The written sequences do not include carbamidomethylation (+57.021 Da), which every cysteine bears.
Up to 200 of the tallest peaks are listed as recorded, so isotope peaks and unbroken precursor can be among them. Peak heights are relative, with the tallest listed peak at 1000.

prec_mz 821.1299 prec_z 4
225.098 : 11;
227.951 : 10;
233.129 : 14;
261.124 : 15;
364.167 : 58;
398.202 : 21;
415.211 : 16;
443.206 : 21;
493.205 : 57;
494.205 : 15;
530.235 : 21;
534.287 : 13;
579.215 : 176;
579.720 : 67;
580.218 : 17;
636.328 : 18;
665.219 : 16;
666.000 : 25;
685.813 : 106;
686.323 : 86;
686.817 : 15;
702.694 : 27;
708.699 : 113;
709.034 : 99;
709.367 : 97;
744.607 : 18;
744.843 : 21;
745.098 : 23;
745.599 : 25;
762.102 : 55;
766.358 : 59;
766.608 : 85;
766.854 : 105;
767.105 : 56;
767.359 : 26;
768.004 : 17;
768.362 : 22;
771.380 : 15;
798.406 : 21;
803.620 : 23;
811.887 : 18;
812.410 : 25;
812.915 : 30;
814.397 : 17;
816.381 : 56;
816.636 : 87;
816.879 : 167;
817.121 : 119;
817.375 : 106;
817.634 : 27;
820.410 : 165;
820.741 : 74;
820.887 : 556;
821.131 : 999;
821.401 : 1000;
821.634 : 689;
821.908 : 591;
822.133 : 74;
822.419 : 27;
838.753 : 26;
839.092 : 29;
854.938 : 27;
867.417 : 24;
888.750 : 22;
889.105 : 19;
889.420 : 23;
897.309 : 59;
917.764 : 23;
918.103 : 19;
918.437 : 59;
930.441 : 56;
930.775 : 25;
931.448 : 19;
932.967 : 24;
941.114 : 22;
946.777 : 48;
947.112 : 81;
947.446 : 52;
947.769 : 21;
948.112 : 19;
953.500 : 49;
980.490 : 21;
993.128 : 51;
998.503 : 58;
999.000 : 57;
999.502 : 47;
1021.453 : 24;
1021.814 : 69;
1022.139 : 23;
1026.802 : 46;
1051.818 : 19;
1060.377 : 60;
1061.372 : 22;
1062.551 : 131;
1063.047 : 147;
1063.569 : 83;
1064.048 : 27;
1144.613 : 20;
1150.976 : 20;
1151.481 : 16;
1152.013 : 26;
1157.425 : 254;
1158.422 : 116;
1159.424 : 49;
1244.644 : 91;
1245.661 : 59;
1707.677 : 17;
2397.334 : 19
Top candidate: AFSHSSHLIGHQRIHTGEKPYECDECGK picked at isotope +1
How sure: 90%
Chemical formula: C139H210N44O45S2 | Calculated monoisotopic mass: 3279.4938 Da | From protein: Zinc finger protein with KRAB and SCAN domains 8 (ZKSCAN8, Q15776) | Protein positions: 442-469 | Protein's organism: Homo sapiens | Neutral mass: 3280.490 Da (M+1 peak) | Stretches of unproven order: A1-F2, S3-H4, H7-L8, G10-H15, T16-E18, E22-D24, C26-K28
Assignments:
- 821.13: precursor++++ isotope
- 820.89: precursor++++
- 1157.43: y9
- 579.22: y9++
- 816.88: precursor-NH3++++ isotope
- 1063.05: b19++ isotope
- 1062.55: b19++
- 1158.42: y9 isotope
- 708.70: b19+++
- 766.85: y26++++ 2nd isotope
- 709.03: b19+++ isotope
- 709.37: b19+++ 2nd isotope
- 816.64: precursor-NH3++++
- 766.61: y26++++ isotope
- 947.11: y24+++ isotope
- 579.72: y9++ isotope
- 1060.38: y8
- 766.36: y26++++
- 897.31: y7
- 918.44: y23+++ 2nd isotope
- 364.17: y3
- 998.50: b18++
- 999.00: b18++ isotope
- 493.21: y4
- 816.38: precursor-H2O++++
- 767.11: y26++++ 3rd isotope
- 947.45: y24+++ 2nd isotope
- 1159.42: y9 2nd isotope
- 946.78: y24+++
- 999.50: b18++ 2nd isotope
- 854.94: b15++
- 666.00: b18+++
- 1021.45: y26+++
- 867.42: b8
- 917.76: y23+++
- 1061.37: y8 isotope
- 888.75: y22+++
- 980.49: b9
- 443.21: b4
- 530.24: b5
- 918.10: y23+++ isotope
- 580.22: y9++ 2nd isotope
- 415.21: a4
- 261.12: internal PY
- 494.21: y4 isotope
- 233.13: internal PY-CO
- 225.10: internal SH

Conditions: Source species: Homo sapiens. Recorded for this sample: strain: U2OS; treatment: hydroxyurea; time: 24 h; extract: His10-SUMO-2 conjugate purification (denaturing). The enzyme used for digestion was trypsin. For these spectra the fragmentation method was HCD.